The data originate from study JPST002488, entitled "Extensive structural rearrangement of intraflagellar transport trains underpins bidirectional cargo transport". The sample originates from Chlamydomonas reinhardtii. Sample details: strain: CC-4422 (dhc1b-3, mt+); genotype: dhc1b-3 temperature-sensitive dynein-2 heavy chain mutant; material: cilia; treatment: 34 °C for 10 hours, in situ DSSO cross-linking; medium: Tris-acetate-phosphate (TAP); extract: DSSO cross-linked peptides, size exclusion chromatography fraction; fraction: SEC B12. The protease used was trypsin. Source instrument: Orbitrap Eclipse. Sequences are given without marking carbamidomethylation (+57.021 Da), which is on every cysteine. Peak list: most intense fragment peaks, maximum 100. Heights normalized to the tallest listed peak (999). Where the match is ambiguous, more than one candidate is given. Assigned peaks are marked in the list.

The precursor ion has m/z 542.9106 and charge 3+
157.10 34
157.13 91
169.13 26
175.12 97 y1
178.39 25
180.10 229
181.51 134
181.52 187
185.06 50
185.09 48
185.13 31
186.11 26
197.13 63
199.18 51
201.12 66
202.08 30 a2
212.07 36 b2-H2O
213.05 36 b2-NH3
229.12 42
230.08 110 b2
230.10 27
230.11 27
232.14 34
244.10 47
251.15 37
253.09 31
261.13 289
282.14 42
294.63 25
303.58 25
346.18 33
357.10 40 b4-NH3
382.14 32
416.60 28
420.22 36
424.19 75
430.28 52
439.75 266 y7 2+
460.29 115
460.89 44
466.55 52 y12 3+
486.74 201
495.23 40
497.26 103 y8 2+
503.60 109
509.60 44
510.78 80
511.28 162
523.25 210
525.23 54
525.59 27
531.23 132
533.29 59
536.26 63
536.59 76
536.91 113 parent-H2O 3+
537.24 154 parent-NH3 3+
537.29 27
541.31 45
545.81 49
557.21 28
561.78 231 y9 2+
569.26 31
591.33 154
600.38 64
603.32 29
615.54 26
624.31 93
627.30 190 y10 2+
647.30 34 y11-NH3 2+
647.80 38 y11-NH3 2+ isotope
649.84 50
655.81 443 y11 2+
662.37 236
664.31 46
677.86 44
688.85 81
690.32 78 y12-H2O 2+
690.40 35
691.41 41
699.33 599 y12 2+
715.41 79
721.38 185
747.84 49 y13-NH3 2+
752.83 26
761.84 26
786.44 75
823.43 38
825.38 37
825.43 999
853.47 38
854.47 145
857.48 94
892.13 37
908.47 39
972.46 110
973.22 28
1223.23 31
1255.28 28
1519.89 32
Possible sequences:
  DNSGMEDGRTFLER - 99%
Mass error: -0.3 ppm
Bond coverage: 7 of 13
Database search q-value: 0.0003
Species: Chlamydomonas reinhardtii
Neutral mass: 1625.710 Da
Order not shown by the fragments: D1-N2, G8-E13